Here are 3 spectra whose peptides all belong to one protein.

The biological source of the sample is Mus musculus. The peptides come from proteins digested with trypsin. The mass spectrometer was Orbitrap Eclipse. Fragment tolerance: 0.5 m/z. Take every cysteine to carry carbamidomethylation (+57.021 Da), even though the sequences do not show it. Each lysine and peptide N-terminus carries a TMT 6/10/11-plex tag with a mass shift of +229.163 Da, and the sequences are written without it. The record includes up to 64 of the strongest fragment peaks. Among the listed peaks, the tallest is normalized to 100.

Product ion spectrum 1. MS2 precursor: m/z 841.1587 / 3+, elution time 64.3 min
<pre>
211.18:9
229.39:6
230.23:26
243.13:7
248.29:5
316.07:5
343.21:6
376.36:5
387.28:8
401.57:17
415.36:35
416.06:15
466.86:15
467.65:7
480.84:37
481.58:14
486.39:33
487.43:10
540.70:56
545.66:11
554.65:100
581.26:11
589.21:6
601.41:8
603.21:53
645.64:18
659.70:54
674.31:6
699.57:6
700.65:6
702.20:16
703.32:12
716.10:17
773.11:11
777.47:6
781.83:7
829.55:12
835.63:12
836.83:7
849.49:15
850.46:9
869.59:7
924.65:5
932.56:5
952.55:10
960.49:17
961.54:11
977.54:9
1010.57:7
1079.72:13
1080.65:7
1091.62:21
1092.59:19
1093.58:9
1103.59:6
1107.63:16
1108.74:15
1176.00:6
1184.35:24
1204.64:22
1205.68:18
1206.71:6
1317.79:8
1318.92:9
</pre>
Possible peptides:
#1 LKEMFPIINQFTDVLVR | 99%
Fragment matches: 343.21: b1 | 387.28: y3 | 415.36: b3++ | 480.84: b4++ | 486.39: y4 | 487.43: y4 13C | 554.65: b5++ | 601.41: y5 | 603.21: y10++ or b6++ | 659.70: y11++ or b7++ | 700.65: b2 | 702.20: y6 | 716.10: b8++ | 773.11: b9++ | 829.55: b3 | 849.49: y7 | 850.46: y7 13C | 932.56: a4 | 952.55: b12-NH3++ or b12-H2O++ | 960.49: b4 | 961.54: b4 13C | 977.54: y8 | 1079.72: a5 | 1091.62: y9 | 1107.63: b5 | 1204.64: y10 or b6

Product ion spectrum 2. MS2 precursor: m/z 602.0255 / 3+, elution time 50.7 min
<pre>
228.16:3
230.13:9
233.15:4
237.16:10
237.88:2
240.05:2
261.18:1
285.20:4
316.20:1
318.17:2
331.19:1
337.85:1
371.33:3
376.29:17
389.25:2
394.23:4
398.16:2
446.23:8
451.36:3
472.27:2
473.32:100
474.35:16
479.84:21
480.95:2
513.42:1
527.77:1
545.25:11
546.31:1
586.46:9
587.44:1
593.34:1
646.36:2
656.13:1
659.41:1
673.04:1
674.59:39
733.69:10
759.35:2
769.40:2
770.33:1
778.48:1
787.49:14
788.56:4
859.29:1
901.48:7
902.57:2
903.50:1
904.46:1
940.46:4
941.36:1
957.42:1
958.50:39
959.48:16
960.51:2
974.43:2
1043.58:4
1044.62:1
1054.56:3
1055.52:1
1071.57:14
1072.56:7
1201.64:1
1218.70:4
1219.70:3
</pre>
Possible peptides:
#1 TDVEINGLFIPK | 99%
Fragment matches: 237.16: y2++ | 376.29: y1 | 394.23: b5++ | 446.23: b2 | 451.36: b6++ | 473.32: y2 | 474.35: y2 13C | 479.84: b7++ | 545.25: b3 | 546.31: b3 13C | 586.46: y3 | 587.44: y3 13C | 646.36: a4 | 733.69: y4 | 787.49: b5 | 788.56: b5 13C | 901.48: b6 | 902.57: b6 13C | 940.46: b7-H2O | 941.36: b7-H2O 13C | 958.50: b7 | 959.48: b7 13C | 1054.56: b8-NH3 | 1055.52: b8-NH3 13C | 1071.57: b8 | 1072.56: b8 13C | 1218.70: b9 | 1219.70: b9 13C

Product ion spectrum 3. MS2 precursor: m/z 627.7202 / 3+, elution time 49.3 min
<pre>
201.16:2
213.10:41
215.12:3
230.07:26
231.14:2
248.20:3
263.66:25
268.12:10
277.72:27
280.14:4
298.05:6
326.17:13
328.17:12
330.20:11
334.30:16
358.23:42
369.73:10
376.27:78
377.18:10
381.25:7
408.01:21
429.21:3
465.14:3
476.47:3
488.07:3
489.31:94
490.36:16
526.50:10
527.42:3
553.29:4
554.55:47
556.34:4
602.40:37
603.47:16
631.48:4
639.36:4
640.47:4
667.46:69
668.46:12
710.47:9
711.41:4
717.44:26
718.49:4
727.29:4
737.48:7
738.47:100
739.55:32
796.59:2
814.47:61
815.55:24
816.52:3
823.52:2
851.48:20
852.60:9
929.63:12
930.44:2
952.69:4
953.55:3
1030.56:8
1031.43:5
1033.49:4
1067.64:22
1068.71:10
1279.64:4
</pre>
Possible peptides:
#1 QPVLAITDPDIIK | 99%
Fragment matches: 277.72: b3++ | 330.20: a1 | 334.30: b4++ | 358.23: b1 | 369.73: b5++ | 376.27: y1 | 377.18: y1 13C | 408.01: y5++ | 489.31: y2 | 490.36: y2 13C | 602.40: y3 | 603.47: y3 13C | 631.48: b10-H2O++ | 667.46: b4 | 668.46: b4 13C | 710.47: a5 | 717.44: y4 | 718.49: y4 13C | 738.47: b5 | 739.55: b5 13C | 796.59: y5-H2O | 814.47: y5 | 815.55: y5 13C | 851.48: b6 | 852.60: b6 13C | 929.63: y6 | 930.44: y6 13C | 952.69: b7 | 1030.56: y7 | 1031.43: y7 13C | 1067.64: b8 | 1068.71: b8 13C | 1279.64: b10

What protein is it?
Cytochrome P450 3A13 (Cyp3a13, Q64464).

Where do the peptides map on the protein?
QPVLAITDPDIIK (79-91), LKEMFPIINQFTDVLVR (142-158), TDVEINGLFIPK (379-390).

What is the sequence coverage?
8% coverage, from 42 of 503 residues.